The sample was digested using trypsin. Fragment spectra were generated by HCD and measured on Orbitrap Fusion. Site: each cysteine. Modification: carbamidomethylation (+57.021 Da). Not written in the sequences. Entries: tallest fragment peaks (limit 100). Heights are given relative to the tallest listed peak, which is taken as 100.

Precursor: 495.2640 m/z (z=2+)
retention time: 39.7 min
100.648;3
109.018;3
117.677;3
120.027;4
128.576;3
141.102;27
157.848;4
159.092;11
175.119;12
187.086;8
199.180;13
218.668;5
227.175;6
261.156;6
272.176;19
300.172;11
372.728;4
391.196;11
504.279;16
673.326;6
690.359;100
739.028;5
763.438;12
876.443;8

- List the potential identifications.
  LWWLTDR
Match confidence: 99%

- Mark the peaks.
  159.092 [W immonium]; 175.119 [y1+]; 272.176 [a2+]; 300.172 [b2+]; 391.196 [y3+]; 504.279 [y4+]; 690.359 [y5+]; 876.443 [y6+]

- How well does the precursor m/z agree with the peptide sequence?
  A theoretical m/z of 495.2638 puts the error at +0.4 ppm.

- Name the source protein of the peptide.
  ATP-binding protein (FEAC_18530, A0A0D8FTV0), residues 41 to 47.